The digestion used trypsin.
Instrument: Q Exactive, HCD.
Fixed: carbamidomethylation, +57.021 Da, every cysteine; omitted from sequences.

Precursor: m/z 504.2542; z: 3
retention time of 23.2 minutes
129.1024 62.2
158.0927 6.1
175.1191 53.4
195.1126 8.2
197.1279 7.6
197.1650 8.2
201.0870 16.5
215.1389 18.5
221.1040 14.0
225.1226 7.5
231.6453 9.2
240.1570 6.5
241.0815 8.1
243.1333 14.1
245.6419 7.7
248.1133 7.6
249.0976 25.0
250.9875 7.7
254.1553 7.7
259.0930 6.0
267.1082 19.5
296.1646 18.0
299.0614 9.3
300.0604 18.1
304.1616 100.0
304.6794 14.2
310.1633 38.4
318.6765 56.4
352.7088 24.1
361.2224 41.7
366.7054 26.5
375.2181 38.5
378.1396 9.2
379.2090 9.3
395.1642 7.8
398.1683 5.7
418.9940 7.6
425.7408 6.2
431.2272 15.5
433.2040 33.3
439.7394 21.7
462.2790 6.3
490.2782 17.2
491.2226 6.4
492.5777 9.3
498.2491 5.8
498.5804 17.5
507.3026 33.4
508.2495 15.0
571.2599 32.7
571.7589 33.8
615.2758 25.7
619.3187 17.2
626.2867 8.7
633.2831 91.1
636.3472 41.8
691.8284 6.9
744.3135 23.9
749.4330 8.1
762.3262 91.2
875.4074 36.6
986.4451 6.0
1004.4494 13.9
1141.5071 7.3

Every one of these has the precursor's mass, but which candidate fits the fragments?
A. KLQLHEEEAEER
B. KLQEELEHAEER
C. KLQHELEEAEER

C fits best. b and y ions matched to peaks: 11 for A, 6 for B and 17 for C.

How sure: firm
Labelled peaks: 158.09 [y1-NH3], 175.12 [y1], 201.09 [EA internal], 215.14 [EL-CO internal], 225.12 [EL-H2O internal], 241.08 [EE-H2O internal], 243.13 [EL internal], 245.64 [b4-NH3++], 249.10 [HE-H2O internal], 254.16 [b4++], 259.09 [EE internal], 267.11 [HE internal], 304.16 [y2], 310.16 [b5-NH3++], 318.68 [b5++], 366.71 [b6-NH3++], 375.22 [b6++], 379.21 [LQH internal], 395.16 [QHE internal], 431.23 [b7-NH3++], 433.20 [y3], 439.74 [b7++], 490.28 [b4-NH3], 498.25 [parent-H2O+++], 498.58 [parent-NH3+++], 507.30 [b4], 508.25 [LQHE internal], 571.26 [y9++], 571.76 [y9++ iso1], 615.28 [y5-H2O], 619.32 [b5-NH3], 626.29 [y10-H2O++], 633.28 [y5], 636.35 [b5], 691.83 [y11++], 744.31 [y6-H2O], 749.43 [b6], 762.33 [y6], 875.41 [y7], 986.45 [y8-H2O], 1004.45 [y8], 1141.51 [y9]